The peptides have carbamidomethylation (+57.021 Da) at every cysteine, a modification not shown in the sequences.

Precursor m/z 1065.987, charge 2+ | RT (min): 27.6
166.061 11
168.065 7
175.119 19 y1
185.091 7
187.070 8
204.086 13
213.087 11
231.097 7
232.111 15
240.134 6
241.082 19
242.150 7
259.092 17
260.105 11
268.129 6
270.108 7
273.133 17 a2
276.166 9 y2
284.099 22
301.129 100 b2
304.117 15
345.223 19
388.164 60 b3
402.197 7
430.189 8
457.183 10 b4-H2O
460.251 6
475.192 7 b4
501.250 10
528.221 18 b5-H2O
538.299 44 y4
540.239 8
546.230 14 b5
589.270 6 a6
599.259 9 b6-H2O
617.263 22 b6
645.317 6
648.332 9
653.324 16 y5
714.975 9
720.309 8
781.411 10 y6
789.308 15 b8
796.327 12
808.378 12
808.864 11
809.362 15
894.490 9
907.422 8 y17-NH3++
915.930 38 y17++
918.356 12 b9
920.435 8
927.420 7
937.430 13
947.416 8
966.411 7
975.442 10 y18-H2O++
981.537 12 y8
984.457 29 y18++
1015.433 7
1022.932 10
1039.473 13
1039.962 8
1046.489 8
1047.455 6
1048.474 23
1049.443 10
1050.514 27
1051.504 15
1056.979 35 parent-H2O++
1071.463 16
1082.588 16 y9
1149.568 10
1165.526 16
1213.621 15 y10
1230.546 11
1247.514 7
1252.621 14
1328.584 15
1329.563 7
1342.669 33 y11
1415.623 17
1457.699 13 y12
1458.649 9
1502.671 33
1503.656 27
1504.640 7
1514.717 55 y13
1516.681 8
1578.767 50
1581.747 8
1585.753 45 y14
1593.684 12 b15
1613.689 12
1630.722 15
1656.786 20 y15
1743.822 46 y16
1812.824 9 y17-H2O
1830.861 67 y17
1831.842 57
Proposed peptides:
1. YHSSAAGDEMTSLKDYVTR (99%)
Chemical formula: C90H139N25O33S
Calculated monoisotopic mass: 2129.9688 Da
Matched intensity: 50%
Bond coverage: 16 of 18
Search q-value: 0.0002
Neutral mass: 2129.959 Da

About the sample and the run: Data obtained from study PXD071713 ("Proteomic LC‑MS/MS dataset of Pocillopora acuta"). Taxon: Pocillopora acuta. Conditions of this sample: material: whole larvae (pool of 10); time: stage 4 settler. Proteins were digested with trypsin. Data were collected with HCD fragmentation on Q Exactive HF.